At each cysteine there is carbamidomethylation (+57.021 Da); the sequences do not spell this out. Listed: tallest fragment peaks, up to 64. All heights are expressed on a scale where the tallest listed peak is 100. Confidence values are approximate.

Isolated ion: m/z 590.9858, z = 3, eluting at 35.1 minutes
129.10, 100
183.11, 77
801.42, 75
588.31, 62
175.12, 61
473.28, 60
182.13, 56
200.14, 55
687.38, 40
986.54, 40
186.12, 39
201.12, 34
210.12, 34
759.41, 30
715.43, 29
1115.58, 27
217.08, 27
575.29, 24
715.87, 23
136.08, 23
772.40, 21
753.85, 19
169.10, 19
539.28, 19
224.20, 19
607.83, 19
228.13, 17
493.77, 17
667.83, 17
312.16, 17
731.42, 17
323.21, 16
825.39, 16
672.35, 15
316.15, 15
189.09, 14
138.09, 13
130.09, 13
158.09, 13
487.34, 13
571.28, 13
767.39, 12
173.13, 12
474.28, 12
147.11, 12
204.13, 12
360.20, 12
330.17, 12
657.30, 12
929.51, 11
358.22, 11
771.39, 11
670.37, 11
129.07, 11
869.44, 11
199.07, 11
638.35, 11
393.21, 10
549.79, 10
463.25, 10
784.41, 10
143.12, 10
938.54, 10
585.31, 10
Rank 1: QVLSEVEGKNVDLNAR
Match confidence: confident
Modified residues: none
Molecular formula: C74H127N23O27
Precursor error: +4.7 ppm
Fragment ions: 183.11 (int. LS-H2O); 801.42 (y7); 588.31 (y5); 175.12 (y1); 473.28 (y4); 200.14 (a2); 687.38 (y6); 986.54 (y9); 186.12 (int. GK); 201.12 (int. LS); 210.12 (b2-H2O); 1115.58 (y10); 217.08 (int. SE); 715.87 (y13++); 772.40 (y14++); 539.28 (b5-H2O); 607.83 (y11++); 228.13 (b2); 493.77 (y9++); 312.16 (int. LSE-H2O); 323.21 (b3-H2O); 825.39 (b8-NH3); 672.35 (y12++); 316.15 (int. SEV); 189.09 (int. SE-CO); 158.09 (y1-NH3); 571.28 (y5-NH3); 767.39 (b7-H2O); 173.13 (int. LS-CO); 360.20 (y3); 330.17 (int. LSE); 929.51 (y8); 199.07 (int. SE-H2O); 638.35 (b6-H2O); 549.79 (y10-NH3++); 585.31 (p-NH3+++)

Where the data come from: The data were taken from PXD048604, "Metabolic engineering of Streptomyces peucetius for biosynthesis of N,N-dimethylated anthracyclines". Sample from Streptomyces peucetius subsp. caesius. Digested with trypsin. The spectra come from Q Exactive HF, and fragmentation was by HCD.